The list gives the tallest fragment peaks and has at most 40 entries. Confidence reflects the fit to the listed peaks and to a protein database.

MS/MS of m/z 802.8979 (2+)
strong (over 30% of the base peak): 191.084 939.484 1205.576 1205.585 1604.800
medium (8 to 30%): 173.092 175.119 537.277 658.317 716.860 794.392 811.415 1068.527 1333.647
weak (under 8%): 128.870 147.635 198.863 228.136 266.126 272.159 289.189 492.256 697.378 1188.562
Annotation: y1 +R = 175.119; y7 = 697.378; y8 +N = 811.415; y9 +Q = 939.484; y10 +E = 1068.527; y11 +H = 1205.576; y12 +Q = 1333.647; y13²⁺ +V = 716.860; b2 +TA = 173.092; b3 +V = 272.159; b5 +QH = 537.277; b7 +EQ = 794.392; y11-NH3 = 1188.562; y12-H2O²⁺ = 658.317; p = 1604.800; int. VQ = 228.136; int. QH = 266.126
Suggested sequence: TAVQHEQNGTGHAVR, confident, 99%
Modified residues: none
Formula: C65H105N25O23
Calculated monoisotopic mass: 1603.7815 Da
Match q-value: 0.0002
Protein match: Bifunctional protein GlmU (glmU, A0ABY3ZA39)
Precursor neutral mass: 1603.781 Da
Stretches of unproven order: T1-A2, G9-V14

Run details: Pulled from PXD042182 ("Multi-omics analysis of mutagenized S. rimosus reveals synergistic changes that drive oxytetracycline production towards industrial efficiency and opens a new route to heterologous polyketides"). The sample material stems from Streptomyces rimosus subsp. rimosus. Sample details: material: cells. Proteins were subjected to digestion with trypsin. Analysis was carried out on Q Exactive HF. Where isotope peaks gave a fragment's charge, it was converted to its singly charged m/z.